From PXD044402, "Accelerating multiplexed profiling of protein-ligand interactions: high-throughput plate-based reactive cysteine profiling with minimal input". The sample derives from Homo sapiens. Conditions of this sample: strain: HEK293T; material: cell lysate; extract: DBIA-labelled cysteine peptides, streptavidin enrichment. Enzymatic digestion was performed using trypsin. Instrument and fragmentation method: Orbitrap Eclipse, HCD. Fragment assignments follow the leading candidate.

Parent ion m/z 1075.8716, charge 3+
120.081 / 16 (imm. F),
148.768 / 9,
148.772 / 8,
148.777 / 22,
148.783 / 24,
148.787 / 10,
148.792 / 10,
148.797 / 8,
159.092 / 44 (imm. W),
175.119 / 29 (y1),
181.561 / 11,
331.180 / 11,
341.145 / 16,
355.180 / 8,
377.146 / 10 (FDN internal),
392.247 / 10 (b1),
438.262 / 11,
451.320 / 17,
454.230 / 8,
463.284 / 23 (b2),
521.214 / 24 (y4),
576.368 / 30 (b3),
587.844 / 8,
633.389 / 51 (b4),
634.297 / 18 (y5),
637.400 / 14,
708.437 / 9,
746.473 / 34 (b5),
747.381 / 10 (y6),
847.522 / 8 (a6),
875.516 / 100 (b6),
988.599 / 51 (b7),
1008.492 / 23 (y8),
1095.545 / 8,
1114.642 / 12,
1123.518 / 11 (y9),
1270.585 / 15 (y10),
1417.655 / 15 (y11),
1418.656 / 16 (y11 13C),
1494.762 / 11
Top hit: [TMTpro]-SAIGLELWSMTSDIFFDNFIIC[Carbamidomethyl]ADR (prob. 99%)
Elemental formula: C140[13C]7H222N32[15N]2O43S2; Mass error: +2.6 ppm; Explained intensity: 69%; Species: Homo sapiens